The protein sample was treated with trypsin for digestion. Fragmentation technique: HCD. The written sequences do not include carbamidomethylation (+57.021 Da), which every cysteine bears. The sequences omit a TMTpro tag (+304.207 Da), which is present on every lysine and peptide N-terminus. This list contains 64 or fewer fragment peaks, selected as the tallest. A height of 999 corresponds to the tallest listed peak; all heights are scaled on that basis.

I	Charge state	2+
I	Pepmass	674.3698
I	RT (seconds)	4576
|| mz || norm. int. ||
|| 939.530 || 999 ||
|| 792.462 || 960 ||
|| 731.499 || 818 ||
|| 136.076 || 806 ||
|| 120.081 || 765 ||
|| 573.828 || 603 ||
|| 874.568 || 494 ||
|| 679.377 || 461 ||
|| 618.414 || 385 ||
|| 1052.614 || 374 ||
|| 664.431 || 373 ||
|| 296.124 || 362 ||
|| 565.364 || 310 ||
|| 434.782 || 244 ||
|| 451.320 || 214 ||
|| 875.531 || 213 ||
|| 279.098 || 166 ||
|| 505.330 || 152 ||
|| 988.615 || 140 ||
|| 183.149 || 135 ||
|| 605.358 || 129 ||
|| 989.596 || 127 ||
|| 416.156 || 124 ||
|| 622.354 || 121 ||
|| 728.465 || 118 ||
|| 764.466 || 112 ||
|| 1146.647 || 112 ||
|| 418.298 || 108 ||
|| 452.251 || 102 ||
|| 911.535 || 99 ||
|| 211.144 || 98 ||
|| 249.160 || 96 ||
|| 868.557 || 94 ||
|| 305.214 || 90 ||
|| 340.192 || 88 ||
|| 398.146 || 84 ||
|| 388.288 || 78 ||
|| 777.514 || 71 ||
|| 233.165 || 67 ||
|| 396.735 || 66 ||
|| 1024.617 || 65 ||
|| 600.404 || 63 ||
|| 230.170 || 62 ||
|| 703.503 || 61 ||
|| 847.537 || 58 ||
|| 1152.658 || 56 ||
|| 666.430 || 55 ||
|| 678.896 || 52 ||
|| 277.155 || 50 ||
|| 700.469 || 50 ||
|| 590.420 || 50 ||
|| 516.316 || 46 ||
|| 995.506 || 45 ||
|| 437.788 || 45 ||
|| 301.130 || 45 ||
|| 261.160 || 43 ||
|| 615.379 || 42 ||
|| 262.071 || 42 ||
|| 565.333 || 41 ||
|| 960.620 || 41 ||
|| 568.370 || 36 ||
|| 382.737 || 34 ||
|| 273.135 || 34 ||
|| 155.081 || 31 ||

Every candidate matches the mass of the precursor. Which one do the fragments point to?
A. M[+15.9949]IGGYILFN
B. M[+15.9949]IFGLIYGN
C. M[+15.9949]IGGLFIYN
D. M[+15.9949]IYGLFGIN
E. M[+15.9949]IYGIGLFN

It's C: M[+15.9949]IGGLFIYN.

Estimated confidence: very strong, 99%
Ions assigned:
939.530	b6
792.462	b5
136.076	Imm-Y
120.081	Imm-F
679.377	b4
1052.614	b7
296.124	y2
875.531	b6-64
279.098	y2-17
988.615	b7-64
622.354	b3
728.465	b5-64
764.466	a5
452.251	b1
911.535	a6
249.160	int(IY-28)
305.214	cleaved tag
233.165	int(LF-28)
1024.617	a7
277.155	int(IY)
261.160	int(LF)
615.379	b4-64
565.333	b2